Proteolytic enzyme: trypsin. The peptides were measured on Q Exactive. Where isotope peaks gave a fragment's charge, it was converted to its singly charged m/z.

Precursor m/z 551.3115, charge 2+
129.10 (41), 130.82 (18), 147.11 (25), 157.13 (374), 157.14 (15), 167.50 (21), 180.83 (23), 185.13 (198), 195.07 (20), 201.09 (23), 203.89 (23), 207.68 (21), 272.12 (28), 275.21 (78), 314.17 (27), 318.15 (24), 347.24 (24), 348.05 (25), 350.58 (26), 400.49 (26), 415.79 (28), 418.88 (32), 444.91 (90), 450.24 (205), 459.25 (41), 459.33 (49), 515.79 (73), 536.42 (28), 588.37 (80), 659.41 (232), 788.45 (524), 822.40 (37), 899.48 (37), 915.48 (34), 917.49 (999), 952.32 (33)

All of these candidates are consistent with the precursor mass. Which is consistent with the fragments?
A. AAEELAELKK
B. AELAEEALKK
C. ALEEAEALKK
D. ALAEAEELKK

Option C. Matched b and y ions stand at 5 for A, 8 for B, 11 for C and 6 for D.

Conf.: 0.99
Peak labels:
129.10,y1-18
147.11,y1
157.13,a2
185.13,b2
201.09,internal-EA
272.12,internal-AEA
275.21,y2
314.17,b3
450.24,y8-18^2
459.25,y8^2
459.33,y4
515.79,y9^2
588.37,y5
659.41,y6
788.45,y7
899.48,y8-18
917.49,y8